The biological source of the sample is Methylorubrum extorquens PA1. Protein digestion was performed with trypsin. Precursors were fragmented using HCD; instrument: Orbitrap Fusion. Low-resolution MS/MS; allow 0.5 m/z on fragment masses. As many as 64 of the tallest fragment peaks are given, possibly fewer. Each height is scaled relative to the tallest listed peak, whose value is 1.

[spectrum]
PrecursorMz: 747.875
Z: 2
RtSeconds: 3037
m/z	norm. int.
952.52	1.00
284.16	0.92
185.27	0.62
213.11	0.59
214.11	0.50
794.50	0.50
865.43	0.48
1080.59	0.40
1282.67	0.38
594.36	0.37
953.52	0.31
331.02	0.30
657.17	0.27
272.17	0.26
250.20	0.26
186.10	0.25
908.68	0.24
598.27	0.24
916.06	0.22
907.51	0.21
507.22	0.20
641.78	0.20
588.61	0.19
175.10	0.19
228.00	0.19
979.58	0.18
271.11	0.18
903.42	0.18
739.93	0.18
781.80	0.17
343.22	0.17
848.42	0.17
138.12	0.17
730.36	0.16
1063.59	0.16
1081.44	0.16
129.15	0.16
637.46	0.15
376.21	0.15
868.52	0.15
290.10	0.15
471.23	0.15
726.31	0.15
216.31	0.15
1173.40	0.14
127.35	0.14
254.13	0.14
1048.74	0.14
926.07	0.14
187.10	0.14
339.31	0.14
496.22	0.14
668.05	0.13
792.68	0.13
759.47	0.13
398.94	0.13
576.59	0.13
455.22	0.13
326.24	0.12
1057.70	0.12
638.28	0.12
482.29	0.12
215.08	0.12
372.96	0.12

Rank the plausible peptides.
1) LVAMQSASLSMNSR: 0.99

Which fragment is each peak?
y9 (952.52) | b3 (284.16) | a2 (185.27) | b2 (213.11) | y7 (794.50) | y8 (865.43) | y10 (1080.59) | y12 (1282.67) | y5 (594.36) | y9 13C (953.52) | y4 (507.22) | y12²⁺ (641.78) | y1 (175.10) | y8-NH3 (848.42) | y10-NH3 (1063.59) | y10 13C (1081.44) | y3 (376.21)

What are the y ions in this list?
y1, y3, y4, y5, y7, y8, y9, y10 and y12.